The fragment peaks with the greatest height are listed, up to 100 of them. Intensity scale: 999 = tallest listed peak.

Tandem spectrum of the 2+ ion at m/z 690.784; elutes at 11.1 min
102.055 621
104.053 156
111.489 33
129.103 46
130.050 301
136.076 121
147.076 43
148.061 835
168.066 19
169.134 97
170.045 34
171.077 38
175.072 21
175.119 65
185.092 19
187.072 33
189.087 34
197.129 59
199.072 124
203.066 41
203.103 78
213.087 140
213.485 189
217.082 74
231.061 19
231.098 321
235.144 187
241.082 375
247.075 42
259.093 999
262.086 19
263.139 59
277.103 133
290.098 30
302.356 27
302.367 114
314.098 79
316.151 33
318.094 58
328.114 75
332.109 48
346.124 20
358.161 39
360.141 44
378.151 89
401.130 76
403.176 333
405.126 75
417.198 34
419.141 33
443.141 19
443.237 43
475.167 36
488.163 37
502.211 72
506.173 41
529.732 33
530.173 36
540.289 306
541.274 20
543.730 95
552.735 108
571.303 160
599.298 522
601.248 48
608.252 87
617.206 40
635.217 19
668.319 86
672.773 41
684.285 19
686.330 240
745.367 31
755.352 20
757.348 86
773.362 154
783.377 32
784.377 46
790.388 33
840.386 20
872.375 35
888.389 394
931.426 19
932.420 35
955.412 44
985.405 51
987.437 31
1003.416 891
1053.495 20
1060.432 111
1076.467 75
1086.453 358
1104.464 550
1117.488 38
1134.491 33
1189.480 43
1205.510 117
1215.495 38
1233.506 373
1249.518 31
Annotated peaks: y1 (148.06); y2 (277.10); y3 (378.15); y10 (1134.49); y11 (1249.52); b2 (247.08); b3 (403.18); b5 (599.30); b6 (686.33); b7 (773.36); b8 (888.39); b9 (1003.42); b9^2+ (502.21); b10 (1104.46); b10^2+ (552.74); b11 (1233.51); y1-H2O (130.05); y2-H2O (259.09); y3-H2O (360.14); y4-H2O (475.17); b6-H2O (668.32); b7-H2O (755.35); b9-H2O (985.41); b10-H2O (1086.45); b10-H2O^2+ (543.73); b11-H2O (1215.50); b11-H2O^2+ (608.25); a5 (571.30); a7 (745.37); a10 (1076.47); a11 (1205.51); int(SS-CO) (147.08); int(PV-CO) (169.13); int(SS) (175.07); int(DT-CO) (189.09); int(PV) (197.13); int(DT-H2O) (199.07); int(SD) (203.07); int(TE-CO) (203.10); int(TE-H2O) (213.09); int(DT) (217.08); int(DD) (231.06); int(TE) (231.10); int(SSD) (290.10); int(DDT-H2O) (314.10); int(SDD) (318.09); int(DTE-H2O) (328.11); int(DDT) (332.11); int(DTE) (346.12); int(SSDD) (405.13); int(SDDT) (419.14); int(PVSSDD) (601.25); E immonium (102.06); M immonium (104.05)
Rank 1: MDRPVSSDDTEE 99%
Calculated mass: 1379.5511 Da | Matched intensity: 77% | Bond coverage: 10 of 11 | Protein: Large ribosomal subunit protein bL17 (rplQ, Q5ZYL7) | Location: 116-127 | Organism: Legionella pneumophila | Order not shown by the fragments: P4-V5

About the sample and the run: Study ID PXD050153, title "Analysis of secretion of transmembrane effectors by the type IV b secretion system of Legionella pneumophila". In terms of species, the sample is from Legionella pneumophila. Digestion enzyme: trypsin. Mass spectrometer Q Exactive, fragmentation HCD.